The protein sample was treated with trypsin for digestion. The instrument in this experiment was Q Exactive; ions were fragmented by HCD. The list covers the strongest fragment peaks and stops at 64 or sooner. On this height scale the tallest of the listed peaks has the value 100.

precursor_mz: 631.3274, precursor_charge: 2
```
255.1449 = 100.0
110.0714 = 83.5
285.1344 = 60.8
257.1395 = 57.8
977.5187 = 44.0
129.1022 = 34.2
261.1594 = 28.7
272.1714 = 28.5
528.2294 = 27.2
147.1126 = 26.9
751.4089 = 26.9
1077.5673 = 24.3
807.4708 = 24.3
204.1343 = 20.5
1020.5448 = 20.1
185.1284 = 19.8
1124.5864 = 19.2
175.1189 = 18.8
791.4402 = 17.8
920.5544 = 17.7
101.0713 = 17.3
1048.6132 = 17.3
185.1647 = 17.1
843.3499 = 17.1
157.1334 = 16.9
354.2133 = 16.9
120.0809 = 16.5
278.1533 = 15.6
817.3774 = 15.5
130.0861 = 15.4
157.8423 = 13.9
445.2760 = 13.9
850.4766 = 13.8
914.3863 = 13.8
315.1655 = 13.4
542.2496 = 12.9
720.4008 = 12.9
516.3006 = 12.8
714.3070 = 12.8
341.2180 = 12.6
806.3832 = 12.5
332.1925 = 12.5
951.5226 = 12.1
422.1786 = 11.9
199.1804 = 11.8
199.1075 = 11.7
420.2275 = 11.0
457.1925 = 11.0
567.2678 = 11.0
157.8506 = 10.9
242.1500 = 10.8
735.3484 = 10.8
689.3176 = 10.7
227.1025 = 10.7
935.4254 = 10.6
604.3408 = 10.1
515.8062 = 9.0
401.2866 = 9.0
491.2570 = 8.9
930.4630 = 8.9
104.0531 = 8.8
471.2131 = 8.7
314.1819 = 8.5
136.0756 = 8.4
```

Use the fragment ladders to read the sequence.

The neutral mass of the precursor (m/z 631.3274, 2+) is 1260.640 Da.

y series | from C-terminus | start H2O + H+ (19.018):
y1 147.1126: +128.0948 = K
y2 204.1343: +57.0217 = G
y3 332.1925: +128.0582 = Q
y4 445.2760: +113.0835 = L/I
y6 720.4008: +275.1248 = a gap consistent with F + Q, or K + M(+15.99)
y7 791.4402: +71.0394 = A
y8 977.5187: +186.0785 = W
y9 1124.5864: +147.0677 = F
End of the y ladder to MH+: 137.06 = H

b ladder (N-terminus first), start = proton (1.007):
b2 285.1344: +284.1271 = a gap consistent with F + H
b3 471.2131: +186.0787 = W
b4 542.2496: +71.0365 = A
b5 689.3176: +147.0680 = F
b6 817.3774: +128.0598 = Q
b7 930.4630: +113.0856 = L/I
From the last b ion to the whole peptide (MH+ - H2O): 313.17 = an open gap

The matching peptide is HFWAFQLQGK; 1260.640 Da is its calculated mass. The steps do not tell L from I, so the letters chosen there are not shown by the ladders.

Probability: 99%
Annotation: 147.1126 y1+ | 204.1343 y2+ | 332.1925 y3+ | 445.2760 y4+ | 720.4008 y6+ | 791.4402 y7+ | 977.5187 y8+ | 1124.5864 y9+ | 285.1344 b2+ | 471.2131 b3+ | 542.2496 b4+ | 689.3176 b5+ | 817.3774 b6+ | 930.4630 b7+ | 129.1022 y1-H2O+ | 130.0861 y1-NH3+ | 314.1819 y3-H2O+ | 315.1655 y3-NH3+ | 257.1395 a2+ | 101.0713 Q immonium | 110.0714 H immonium | 120.0809 F immonium
Apparently also in the isolation window: IVQIYKDLLR [z=2] - 175.1189 y1+ | 341.2180 b3+ | 401.2866 y3+ | 807.4708 y6+ | 920.5544 y7+ | 1048.6132 y8+